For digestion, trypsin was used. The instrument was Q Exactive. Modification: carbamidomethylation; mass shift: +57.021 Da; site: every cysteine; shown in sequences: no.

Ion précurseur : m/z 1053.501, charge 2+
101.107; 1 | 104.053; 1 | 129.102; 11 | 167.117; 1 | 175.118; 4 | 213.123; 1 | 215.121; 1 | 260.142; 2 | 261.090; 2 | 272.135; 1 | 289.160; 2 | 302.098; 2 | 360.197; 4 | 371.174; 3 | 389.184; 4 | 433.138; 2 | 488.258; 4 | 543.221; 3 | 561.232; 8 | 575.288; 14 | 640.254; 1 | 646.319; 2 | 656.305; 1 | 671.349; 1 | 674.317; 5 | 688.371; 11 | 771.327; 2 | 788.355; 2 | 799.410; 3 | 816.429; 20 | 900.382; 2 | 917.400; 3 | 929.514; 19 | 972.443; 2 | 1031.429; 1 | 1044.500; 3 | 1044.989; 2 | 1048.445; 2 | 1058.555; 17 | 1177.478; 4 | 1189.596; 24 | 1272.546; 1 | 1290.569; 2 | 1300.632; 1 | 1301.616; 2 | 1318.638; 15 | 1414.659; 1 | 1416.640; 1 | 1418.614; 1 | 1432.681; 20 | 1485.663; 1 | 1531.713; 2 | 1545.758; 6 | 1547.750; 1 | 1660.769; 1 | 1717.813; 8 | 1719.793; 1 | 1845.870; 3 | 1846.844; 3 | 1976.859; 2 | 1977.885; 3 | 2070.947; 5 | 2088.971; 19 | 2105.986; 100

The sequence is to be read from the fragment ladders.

The precursor, m/z 1053.501 with charge state 2+, has neutral mass 2104.987 Da.

y series, read from the C-terminus, beginning at water plus a proton (19.018):
y1 175.118: +156.100 = R
y2 289.160: +114.042 = N
y3 360.197: +71.037 = A
y4 488.258: +128.061 = Q
y5 575.288: +87.030 = S
y6 688.371: +113.083 = L/I
y7 816.429: +128.058 = Q
y8 929.514: +113.085 = L/I
y9 1058.555: +129.041 = E
y10 1189.596: +131.041 = M
y11 1318.638: +129.042 = E
y12 1432.681: +114.043 = N
y13 1545.758: +113.077 = L/I
y15 1717.813: +172.055 = a gap that could be D + G
y16 1846.844: +129.031 = E
y17 1977.885: +131.041 = M
Last y ion to MH+: 128.11 = K

b fragments, read from the N-terminus, starting with one proton (1.007):
b2 260.142: +259.135 = a gap that could be K + M
b3 389.184: +129.042 = E
b5 561.232: +172.048 = a gap that could be D + G
b6 674.317: +113.085 = L/I
b7 788.355: +114.038 = N
b8 917.400: +129.045 = E
b9 1048.445: +131.045 = M
b10 1177.478: +129.033 = E
b11 1290.569: +113.091 = L/I
b12 1418.614: +128.045 = Q
b13 1531.713: +113.099 = L/I

These steps get as far as KME<gap 172.048>LNEMELQLSQANR, leaving the gaps open. L is written for L/I.

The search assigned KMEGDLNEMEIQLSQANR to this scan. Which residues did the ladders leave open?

GD accounts for the 172.048 gap (calc. 172.048).
The peptide's calculated mass is 2104.988 Da.

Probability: 0.99
Fragment matches: 101.107 is a1 | 104.053 is immonium M | 175.118 is y1 | 260.142 is b2 | 261.090 is internal-ME | 272.135 is y2-NH3 | 289.160 is y2 | 302.098 is internal-EGD | 360.197 is y3 | 371.174 is b3-H2O | 389.184 is b3 | 433.138 is internal-MEGD | 488.258 is y4 | 543.221 is b5-H2O | 561.232 is b5 | 575.288 is y5 | 646.319 is a6 | 656.305 is b6-H2O | 671.349 is y6-NH3 | 674.317 is b6 | 688.371 is y6 | 771.327 is b7-NH3 | 788.355 is b7 | 799.410 is y7-NH3 | 816.429 is y7 | 917.400 is b8 | 929.514 is y8 | 1044.500 is p-H2O^2+ | 1044.989 is p-NH3^2+ | 1048.445 is b9 | 1058.555 is y9 | 1177.478 is b10 | 1189.596 is y10 | 1272.546 is b11-H2O | 1290.569 is b11 | 1300.632 is y11-H2O | 1301.616 is y11-NH3 | 1318.638 is y11 | 1414.659 is y12-H2O | 1418.614 is b12 | 1432.681 is y12 | 1531.713 is b13 | 1545.758 is y13 | 1717.813 is y15 | 1846.844 is y16 | 1977.885 is y17 | 2105.986 is p